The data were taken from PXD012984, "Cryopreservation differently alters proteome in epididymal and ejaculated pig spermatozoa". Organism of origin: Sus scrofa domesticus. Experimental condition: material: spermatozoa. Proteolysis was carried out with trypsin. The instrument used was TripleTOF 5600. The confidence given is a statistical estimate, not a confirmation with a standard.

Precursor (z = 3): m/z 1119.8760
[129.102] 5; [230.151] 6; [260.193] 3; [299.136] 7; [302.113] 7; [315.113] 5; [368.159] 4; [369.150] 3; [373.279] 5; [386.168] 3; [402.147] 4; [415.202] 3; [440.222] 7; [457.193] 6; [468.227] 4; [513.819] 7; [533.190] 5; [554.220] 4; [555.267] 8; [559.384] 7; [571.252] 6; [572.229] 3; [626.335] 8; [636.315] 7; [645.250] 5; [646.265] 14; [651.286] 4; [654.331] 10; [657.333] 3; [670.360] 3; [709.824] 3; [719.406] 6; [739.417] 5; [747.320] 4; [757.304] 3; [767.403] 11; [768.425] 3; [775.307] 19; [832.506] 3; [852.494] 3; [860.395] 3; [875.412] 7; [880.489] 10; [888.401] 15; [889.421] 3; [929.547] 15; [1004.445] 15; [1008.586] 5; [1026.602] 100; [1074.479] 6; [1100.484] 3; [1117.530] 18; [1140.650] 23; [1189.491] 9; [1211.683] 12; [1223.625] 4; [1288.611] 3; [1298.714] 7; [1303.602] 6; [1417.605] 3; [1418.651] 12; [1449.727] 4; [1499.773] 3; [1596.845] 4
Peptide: TKPGC(+57.02)SMLEIWDVEDPSNSANPPLC(+57.02)SVLLK, probability 0.99
PTMs: carbamidomethylation on C5 and carbamidomethylation on C25; Formula: C145H233N37O48S3; Precursor mass error: -0.9 ppm; Share of listed intensity explained: 65%; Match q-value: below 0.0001; Neutral mass: 3356.606 Da; Residues whose order the peaks leave open: T1-K2, P3-L8, V13-D15, S17-N18, S26-V27, L29-K30
Fragment assignments:
ion	m/z
y9	1026.60
y10	1140.65
b10	1117.53
b9	1004.45
y8	929.55
internal PGC(+57.02)SML	646.27
b12	1418.65
y11	1211.68
internal PPLC(+57.02)SV	654.33
b8	875.41
internal WD	302.11
y12	1298.71
y5	559.38
internal PSN	299.14
internal PSNSAN	571.25
b2	230.15
y6	719.41
b11	1303.60
internal PGC(+57.02)	315.11
y3	373.28
y1-H2O	129.10
y9-H2O	1008.59
internal PPLC(+57.02)	468.23
y15	1596.85
internal PGC(+57.02)S	402.15
internal PLC(+57.02)SVL	670.36
y14	1499.77
y2	260.19
b12++	709.82
y7	832.51
internal PSNS	386.17
b20-H2O++	1100.48